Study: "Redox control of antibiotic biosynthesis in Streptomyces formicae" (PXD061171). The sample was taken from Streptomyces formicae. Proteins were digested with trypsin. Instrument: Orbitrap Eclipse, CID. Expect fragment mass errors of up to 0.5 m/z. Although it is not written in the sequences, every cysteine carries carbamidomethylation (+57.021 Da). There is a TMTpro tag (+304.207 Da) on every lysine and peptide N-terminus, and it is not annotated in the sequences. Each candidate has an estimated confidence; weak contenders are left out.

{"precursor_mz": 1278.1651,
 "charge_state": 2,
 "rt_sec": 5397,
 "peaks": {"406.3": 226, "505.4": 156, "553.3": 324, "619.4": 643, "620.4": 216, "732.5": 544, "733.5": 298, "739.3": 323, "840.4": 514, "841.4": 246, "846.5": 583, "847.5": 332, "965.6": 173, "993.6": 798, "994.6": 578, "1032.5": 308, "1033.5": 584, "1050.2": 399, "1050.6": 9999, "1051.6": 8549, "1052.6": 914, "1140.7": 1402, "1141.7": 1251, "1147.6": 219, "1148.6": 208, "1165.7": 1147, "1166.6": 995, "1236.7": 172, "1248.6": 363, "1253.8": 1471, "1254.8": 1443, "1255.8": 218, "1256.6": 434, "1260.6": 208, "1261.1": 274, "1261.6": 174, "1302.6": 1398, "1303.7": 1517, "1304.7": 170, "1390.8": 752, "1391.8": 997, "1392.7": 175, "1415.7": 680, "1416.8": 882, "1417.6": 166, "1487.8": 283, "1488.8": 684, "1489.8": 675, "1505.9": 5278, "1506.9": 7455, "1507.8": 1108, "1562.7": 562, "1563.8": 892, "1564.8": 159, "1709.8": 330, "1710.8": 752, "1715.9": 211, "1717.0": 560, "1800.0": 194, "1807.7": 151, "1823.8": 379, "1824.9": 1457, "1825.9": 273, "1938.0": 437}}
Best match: TVNINFFIHDPITGEQYSR - confident
Chemical formula: C110[13C]7H176N28[15N]2O34; Theoretical neutral mass: 2554.3141 Da; Share of listed intensity explained: 56%; Bond coverage: 13 of 18; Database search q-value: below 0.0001; Organism: Streptomyces formicae; Measured neutral mass: 2554.316 Da; Stretches of unproven order: P11-I12, G14-E15, Q16-R19
Peaks accounted for:
m/z 1050.6: y(9)
m/z 1505.9: b(10)
m/z 1253.8: b(8)
m/z 1254.8: b(8) isotope
m/z 1140.7: b(7)
m/z 1302.6: y(11)
m/z 1141.7: b(7) isotope
m/z 1165.7: y(10)
m/z 1166.6: y(10) isotope
m/z 993.6: b(6)
m/z 1390.8: b(9)
m/z 1488.8: b(10)-17
m/z 1415.7: y(12)
m/z 1489.8: b(10)-17 isotope
m/z 619.4: b(3)
m/z 1033.5: y(9)-17
m/z 846.5: b(5)
m/z 994.6: b(6) isotope
m/z 1562.7: y(13)
m/z 732.5: b(4)
m/z 840.4: y(7)
m/z 1823.8: y(15)
m/z 847.5: b(5) isotope
m/z 1709.8: y(14)
m/z 553.3: y(4)
m/z 739.3: y(6)
m/z 1032.5: y(9)-18
m/z 733.5: b(4) isotope
m/z 1487.8: b(10)-18
m/z 841.4: y(7) isotope
m/z 406.3: b(1)
m/z 1147.6: y(10)-18
m/z 620.4: b(3) isotope
m/z 1715.9: b(12)
m/z 1800.0: b(13)-17
m/z 965.6: a(6)
m/z 1236.7: b(8)-17
m/z 505.4: b(2)